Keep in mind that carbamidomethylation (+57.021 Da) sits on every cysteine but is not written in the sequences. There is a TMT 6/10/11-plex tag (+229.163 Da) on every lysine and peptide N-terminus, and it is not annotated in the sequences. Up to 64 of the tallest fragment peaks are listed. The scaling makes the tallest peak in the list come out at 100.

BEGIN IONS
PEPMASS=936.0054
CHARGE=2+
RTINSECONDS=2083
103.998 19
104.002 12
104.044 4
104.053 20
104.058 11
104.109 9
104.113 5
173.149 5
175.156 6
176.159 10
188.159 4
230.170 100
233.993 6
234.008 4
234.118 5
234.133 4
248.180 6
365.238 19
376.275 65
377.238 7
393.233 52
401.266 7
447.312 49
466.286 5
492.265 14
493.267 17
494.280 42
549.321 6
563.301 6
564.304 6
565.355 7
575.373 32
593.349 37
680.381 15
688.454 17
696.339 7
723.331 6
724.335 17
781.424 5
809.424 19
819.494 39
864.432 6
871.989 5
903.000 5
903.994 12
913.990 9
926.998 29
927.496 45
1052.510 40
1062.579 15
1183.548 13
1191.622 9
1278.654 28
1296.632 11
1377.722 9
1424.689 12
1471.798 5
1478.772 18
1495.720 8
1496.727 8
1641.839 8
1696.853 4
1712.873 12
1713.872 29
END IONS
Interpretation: YTVSEQDMLQAK
ID confidence: 99%
Formula: C76[13C]8H137N17[15N]2O26S
Error: +2.7 ppm
Backbone bonds with an ion: 10 of 11
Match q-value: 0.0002
Precursor neutral mass: 1869.996 Da
Order taken from the database: Q6-D7
Ion assignments: 104.053 is imm M; 230.170 is tag ion; 365.238 is a1; 376.275 is y1; 393.233 is b1; 447.312 is y2; 466.286 is a2; 494.280 is b2; 565.355 is a3; 575.373 is y3; 593.349 is b3; 680.381 is b4; 688.454 is y4; 781.424 is a5; 809.424 is b5; 819.494 is y5; 926.998 is prec-18(2+); 927.496 is prec-17(2+); 1052.510 is b7; 1062.579 is y7; 1183.548 is b8; 1191.622 is y8; 1278.654 is y9; 1296.632 is b9; 1377.722 is y10; 1424.689 is b10; 1478.772 is y11; 1495.720 is b11; 1496.727 is b11+i

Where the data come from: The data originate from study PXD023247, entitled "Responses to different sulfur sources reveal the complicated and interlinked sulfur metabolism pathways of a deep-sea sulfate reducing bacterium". Sample source (organism): Oceanidesulfovibrio marinus. Experimental condition: run type: fraction series; strain: CS1; material: cells. The digest was prepared with trypsin. Run on Q Exactive Plus, fragmented with HCD.